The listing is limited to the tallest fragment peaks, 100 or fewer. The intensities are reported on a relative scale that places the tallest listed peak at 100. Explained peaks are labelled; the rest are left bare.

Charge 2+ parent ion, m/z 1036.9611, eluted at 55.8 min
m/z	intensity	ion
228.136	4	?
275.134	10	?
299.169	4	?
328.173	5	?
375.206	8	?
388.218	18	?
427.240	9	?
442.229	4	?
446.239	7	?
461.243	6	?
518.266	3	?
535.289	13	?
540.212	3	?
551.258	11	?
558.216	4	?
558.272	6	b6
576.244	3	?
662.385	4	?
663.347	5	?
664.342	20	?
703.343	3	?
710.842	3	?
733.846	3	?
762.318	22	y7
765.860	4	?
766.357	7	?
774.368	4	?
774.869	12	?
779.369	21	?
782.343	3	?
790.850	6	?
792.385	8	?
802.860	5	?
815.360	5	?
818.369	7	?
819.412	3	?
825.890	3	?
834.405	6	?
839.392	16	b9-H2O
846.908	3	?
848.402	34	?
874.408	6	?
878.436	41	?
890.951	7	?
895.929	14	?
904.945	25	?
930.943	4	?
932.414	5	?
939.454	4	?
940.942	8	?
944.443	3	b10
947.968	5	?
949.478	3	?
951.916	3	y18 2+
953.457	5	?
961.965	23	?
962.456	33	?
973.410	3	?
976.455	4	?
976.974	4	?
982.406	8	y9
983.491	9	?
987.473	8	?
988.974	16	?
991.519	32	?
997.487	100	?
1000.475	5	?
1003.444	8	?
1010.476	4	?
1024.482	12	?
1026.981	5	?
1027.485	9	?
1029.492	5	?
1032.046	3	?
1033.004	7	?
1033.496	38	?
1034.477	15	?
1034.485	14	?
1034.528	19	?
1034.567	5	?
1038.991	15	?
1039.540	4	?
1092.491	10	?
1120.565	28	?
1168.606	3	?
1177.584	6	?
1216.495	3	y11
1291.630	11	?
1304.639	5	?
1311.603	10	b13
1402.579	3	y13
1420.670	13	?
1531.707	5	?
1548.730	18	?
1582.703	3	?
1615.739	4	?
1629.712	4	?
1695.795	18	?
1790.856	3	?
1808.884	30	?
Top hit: AVSGGWLDASFGYPSGEC(cam)GR
Posterior probability: 0.90
Modifications: carbamidomethylation on C18
Chemical formula: C90H129N25O30S
Monoisotopic mass: 2071.9058 Da
Precursor mass error: +0.9 ppm
Bond coverage: 7 of 19
Precursor neutral mass: 2071.908 Da

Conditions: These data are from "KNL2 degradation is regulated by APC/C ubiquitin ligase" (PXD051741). In terms of species, the sample is from Arabidopsis thaliana. The sample: extract: IgG bead affinity purification, in-gel tryptic digest. Peptides were produced with trypsin as the protease. Instrument = maXis.